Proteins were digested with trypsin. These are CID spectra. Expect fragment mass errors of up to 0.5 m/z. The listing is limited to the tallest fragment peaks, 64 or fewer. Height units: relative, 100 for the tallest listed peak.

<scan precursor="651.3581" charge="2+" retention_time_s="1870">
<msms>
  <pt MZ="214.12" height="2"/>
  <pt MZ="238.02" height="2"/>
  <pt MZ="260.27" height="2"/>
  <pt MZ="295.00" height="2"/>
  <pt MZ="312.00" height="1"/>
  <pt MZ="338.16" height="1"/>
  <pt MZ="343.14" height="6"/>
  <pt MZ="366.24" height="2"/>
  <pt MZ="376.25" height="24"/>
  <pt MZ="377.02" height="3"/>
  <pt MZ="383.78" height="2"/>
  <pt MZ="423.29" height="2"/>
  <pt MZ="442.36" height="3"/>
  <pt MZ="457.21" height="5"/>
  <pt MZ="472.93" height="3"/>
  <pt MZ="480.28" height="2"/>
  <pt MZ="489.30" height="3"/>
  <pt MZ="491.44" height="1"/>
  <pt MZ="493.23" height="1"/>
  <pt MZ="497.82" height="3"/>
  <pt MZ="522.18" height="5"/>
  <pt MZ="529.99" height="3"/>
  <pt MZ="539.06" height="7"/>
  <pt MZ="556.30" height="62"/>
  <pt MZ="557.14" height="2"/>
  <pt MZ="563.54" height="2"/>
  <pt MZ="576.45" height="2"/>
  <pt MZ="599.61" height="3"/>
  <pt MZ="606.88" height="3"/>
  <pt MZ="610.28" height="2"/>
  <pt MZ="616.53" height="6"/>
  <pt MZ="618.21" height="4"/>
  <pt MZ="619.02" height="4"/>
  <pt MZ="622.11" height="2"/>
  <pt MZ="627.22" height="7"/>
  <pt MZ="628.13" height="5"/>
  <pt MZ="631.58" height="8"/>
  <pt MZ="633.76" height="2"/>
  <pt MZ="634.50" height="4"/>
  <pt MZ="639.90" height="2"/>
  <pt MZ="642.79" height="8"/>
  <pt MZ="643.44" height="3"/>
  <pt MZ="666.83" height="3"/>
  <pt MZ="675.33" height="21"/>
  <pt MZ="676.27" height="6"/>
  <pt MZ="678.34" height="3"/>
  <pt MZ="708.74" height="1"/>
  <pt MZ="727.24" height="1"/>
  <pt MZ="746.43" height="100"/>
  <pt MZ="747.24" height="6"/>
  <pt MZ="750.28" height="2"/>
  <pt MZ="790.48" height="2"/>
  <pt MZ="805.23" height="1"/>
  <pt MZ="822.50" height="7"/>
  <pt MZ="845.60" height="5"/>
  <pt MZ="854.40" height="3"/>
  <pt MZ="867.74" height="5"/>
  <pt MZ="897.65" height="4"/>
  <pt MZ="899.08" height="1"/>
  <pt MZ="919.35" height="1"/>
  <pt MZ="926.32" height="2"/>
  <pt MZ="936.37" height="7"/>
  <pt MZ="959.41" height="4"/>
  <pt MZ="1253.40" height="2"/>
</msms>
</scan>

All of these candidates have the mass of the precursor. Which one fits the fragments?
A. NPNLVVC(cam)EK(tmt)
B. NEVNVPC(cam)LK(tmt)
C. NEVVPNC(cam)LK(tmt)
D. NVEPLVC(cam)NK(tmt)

Choose B, NEVNVPC(cam)LK(tmt). In terms of matched b and y ions, the counts are 2 for A, 12 for B, 9 for C and 6 for D.

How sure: 0.99
Annotation:
- 343.14: b3
- 376.25: y1
- 423.29: y5^2
- 457.21: b4
- 480.28: y6^2
- 489.30: y2
- 529.99: y7^2
- 556.30: b5
- 557.14: b5 iso1
- 746.43: y4
- 747.24: y4 iso1
- 845.60: y5